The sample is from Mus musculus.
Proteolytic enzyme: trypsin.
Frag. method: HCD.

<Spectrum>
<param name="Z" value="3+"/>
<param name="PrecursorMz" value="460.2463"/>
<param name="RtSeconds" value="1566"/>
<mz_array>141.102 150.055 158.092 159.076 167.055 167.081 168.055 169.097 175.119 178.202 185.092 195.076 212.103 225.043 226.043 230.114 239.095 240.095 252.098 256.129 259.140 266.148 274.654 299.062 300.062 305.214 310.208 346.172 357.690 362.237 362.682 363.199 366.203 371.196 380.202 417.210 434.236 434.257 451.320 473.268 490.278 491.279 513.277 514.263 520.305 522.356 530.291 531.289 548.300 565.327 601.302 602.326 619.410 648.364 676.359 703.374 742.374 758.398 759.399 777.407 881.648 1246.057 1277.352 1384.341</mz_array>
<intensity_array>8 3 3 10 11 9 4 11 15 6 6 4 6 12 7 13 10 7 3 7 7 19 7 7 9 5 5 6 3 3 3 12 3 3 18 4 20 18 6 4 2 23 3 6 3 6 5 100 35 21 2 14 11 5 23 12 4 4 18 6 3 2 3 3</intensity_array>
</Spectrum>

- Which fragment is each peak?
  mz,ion
175.119,y1 +R
363.199,y3 +ST
434.236,y4 +A
531.289,y5 +P
266.148,y5(2+)
602.326,y6 +A
703.374,y7 +T
434.257,b1 +[TMTpro]-E
491.279,b2 +G
548.300,b3 +G
676.359,b4 +Q
777.407,b5 +T
158.092,y1-NH3
259.140,y2-NH3
346.172,y3-NH3
417.210,y4-NH3
513.277,y5-H2O
514.263,y5-NH3
473.268,b2-H2O
530.291,b3-H2O
759.399,b5-H2O
520.305,a3
648.364,a4
141.102,internal-AP-CO
159.076,internal-AS
169.097,internal-AP
212.103,internal-QT-H2O
230.114,internal-QT
256.129,internal-PAS
305.214,cleaved tag

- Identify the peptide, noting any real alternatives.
  [TMTpro]-EGGQTAPASTR
Confidence in the match: 99%

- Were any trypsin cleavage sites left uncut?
  No.

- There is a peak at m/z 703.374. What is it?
  Peak at m/z 703.374, assigned y7: the last 7 residues (TAPASTR), charge 1+.

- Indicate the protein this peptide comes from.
  Gelsolin (GSN, Q3SX14, Bos taurus), residues 503 to 513.